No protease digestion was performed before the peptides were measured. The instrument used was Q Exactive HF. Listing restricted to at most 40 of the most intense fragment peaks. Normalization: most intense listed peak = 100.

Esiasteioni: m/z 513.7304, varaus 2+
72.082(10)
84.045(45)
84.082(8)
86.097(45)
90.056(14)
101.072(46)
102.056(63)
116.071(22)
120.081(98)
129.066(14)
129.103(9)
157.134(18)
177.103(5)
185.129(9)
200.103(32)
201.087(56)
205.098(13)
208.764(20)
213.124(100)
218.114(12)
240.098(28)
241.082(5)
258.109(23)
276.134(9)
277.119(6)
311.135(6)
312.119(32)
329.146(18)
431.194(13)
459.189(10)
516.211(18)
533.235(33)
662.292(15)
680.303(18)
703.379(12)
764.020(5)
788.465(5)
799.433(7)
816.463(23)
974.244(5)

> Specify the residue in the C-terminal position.
Alanine (A)

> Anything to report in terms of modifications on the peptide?
None to report.

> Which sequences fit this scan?
QEAFGFEQA, very strong, 99%

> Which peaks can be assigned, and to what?
90.056 -> y1+, 218.114 -> y2+, 258.109 -> b2+, 329.146 -> b3+, 533.235 -> b5+, 680.303 -> b6+, 200.103 -> y2-H2O+, 201.087 -> y2-NH3+, 240.098 -> b2-H2O+, 241.082 -> b2-NH3+, 311.135 -> b3-H2O+, 312.119 -> b3-NH3+, 459.189 -> b4-NH3+, 516.211 -> b5-NH3+, 662.292 -> b6-H2O+, 101.072 -> a1+, 177.103 -> internal FG-CO, 205.098 -> internal FG, 276.134 -> internal AFG, 277.119 -> internal FE, 84.045 -> Imm-E-H2O, 102.056 -> Imm-E, 120.081 -> Imm-F

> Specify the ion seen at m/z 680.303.
m/z 680.303 represents b6+, namely the first 6 residues (QEAFGF), charge 1+.

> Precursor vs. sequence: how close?
The mass error is +0.8 ppm, as the calculated m/z is 513.7300.

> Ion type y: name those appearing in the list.
y1 and y2.

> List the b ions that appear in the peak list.
b2, b3, b5 and b6.